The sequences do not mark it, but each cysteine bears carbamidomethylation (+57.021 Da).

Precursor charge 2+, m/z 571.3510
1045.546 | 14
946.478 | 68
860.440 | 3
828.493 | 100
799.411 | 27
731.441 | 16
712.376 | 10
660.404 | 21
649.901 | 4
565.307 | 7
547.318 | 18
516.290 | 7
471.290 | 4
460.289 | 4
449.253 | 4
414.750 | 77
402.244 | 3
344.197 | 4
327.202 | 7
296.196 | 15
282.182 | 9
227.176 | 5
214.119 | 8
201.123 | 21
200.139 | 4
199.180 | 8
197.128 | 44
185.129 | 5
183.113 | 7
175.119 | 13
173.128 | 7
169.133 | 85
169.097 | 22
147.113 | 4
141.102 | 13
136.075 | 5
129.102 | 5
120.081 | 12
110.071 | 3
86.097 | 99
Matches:
* LSIPALSTAIR - 0.99
Modified residues: none
Calculated mass: 1140.6867 Da
Error: +0.7 ppm
Bond coverage: 7 of 10
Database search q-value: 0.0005
Source protein: Uncharacterized protein (PSYICH_LOCUS6839, A0A9P0CX45)
Position in protein: 95-105
Organism: Psylliodes chrysocephalus
Measured neutral mass: 1140.687 Da
Stretches of unproven order: L1-S2, T8-I10
Peak annotations: 175.119: y1; 460.289: y4; 547.318: y5; 660.404: y6; 731.441: y7; 828.493: y8; 414.750: y8^2; 471.290: y9^2; 201.123: b2; 183.113: b2-H2O; 296.196: b3-H2O; 173.128: a2; 141.102: internal PA-CO; 169.097: internal PA; 185.129: internal AL; 282.182: internal IPA; 86.097: immonium L/I

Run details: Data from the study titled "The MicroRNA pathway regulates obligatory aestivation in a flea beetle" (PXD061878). The specimen is from Psylliodes chrysocephalus. Sample conditions: material: whole body, adult females (pool of 4). The enzyme used for digestion was trypsin. Tandem mass spectra were obtained on Q Exactive by means of HCD fragmentation.